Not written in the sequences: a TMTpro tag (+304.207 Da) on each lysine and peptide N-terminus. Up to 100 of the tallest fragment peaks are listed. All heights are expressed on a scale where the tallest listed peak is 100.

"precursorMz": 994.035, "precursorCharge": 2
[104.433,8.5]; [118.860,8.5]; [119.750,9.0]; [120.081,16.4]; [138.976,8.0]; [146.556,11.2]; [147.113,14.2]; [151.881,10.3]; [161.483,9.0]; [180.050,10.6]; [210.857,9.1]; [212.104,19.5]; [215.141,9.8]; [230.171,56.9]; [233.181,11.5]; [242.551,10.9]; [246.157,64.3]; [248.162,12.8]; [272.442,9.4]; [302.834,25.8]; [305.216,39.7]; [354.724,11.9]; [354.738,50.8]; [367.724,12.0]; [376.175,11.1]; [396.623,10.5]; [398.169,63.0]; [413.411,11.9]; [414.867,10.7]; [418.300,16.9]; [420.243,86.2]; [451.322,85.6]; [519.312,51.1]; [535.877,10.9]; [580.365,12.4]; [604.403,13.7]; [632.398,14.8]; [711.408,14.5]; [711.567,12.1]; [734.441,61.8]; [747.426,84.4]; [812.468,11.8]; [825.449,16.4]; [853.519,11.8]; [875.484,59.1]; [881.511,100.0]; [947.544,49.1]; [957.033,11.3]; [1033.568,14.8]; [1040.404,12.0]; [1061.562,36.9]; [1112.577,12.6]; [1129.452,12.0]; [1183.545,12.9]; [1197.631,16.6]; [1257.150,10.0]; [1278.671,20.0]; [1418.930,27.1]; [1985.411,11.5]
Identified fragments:
ion	m/z
y1	451.322
y2	580.365
y3	711.408
y4	825.449
y6	1112.577
b1	420.243
b2	519.312
b3	632.398
b4	747.426
b5	875.484
b6	1061.562
a3	604.403
a6	1033.568
intact tag	305.216
Proposed peptides:
* DVLDQWTNMEK (confident)
Modified residues: only the fixed ones | Formula: C75[13C]14H141N17[15N]4O27S | Protein's organism: Mus musculus | Residues whose order the peaks leave open: none

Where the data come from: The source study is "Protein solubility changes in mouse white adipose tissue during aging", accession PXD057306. Sample species: Mus musculus. Conditions of this sample: run type: fraction series; material: white adipose tissue; fraction: basic pH reverse phase fraction 34. Protease: trypsin. The mass spectrometer used was Q Exactive HF, with HCD as the fragmentation method.